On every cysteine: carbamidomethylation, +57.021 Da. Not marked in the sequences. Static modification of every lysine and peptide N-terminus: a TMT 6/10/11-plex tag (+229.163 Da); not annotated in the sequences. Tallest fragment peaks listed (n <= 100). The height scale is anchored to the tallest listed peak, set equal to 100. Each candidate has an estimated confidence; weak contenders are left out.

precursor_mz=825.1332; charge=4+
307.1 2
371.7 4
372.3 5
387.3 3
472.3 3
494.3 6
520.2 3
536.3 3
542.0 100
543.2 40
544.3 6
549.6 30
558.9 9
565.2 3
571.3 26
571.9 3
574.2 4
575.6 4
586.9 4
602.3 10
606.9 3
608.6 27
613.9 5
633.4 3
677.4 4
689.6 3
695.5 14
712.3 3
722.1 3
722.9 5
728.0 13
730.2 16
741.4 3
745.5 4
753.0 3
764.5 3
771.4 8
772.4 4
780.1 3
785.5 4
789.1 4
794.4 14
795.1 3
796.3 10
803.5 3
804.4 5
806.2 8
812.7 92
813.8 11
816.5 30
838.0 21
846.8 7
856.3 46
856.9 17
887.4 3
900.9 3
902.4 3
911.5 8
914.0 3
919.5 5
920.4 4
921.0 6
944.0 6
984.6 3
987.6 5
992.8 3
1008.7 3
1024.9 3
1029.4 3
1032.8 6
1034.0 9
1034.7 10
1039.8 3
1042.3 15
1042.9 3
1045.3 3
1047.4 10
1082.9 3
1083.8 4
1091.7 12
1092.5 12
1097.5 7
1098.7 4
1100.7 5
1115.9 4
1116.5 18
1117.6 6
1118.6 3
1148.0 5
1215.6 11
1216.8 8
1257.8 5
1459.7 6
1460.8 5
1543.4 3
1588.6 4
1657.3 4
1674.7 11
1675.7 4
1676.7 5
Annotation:
* 1097.5 = y7
* 549.6 = y7²⁺
* 812.7 = y11²⁺
* 542.0 = y11³⁺
* 856.3 = y12²⁺ +S
* 571.3 = y12³⁺
* 1042.3 = y14²⁺ +Y(+79.97)E
* 1091.7 = y15²⁺ +V
* 728.0 = y15³⁺
* 771.4 = b5
* 987.6 = b7 +DT
* 1116.5 = b8 +E
* 558.9 = b8²⁺
* 1215.6 = b9 +V
* 794.4 = b11²⁺ +Y(+79.97)E
* 1674.7 = b12 +S
* 838.0 = b12²⁺
* 1034.7 = b15-H2O²⁺
* 772.4 = b5 M+1
* 1117.6 = b8 M+1
* 1675.7 = b12 M+1
Call: EALPMDTEVY(+79.97)ESPY(+79.97)ADPEEIRPK
Estimated probability: 0.90
Next best: EALPMDTEVYES(+79.97)PY(+79.97)ADPEEIRPK (0.05)
The site of the modification is ambiguous.
Modifications: phosphorylation on Y10 and phosphorylation on Y14 | Formula: C134[13C]8H221N29[15N]2O52P2S | Calculated monoisotopic mass: 3296.5007 Da | Mass error: +0.9 ppm | Explained intensity: 49% | Cleavages seen: 7 of 22 | Organism: Homo sapiens

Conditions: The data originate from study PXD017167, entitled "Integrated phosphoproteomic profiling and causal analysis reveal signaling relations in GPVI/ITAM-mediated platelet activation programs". The sample was prepared from Homo sapiens. Recorded for this sample: material: washed platelets; clinical group: healthy; extract: phosphotyrosine immunoaffinity enriched peptides. Enzyme: trypsin. Mass spectrometer: Orbitrap Fusion ETD. Fragmentation method: CID. Expect fragment mass errors of up to 0.5 m/z.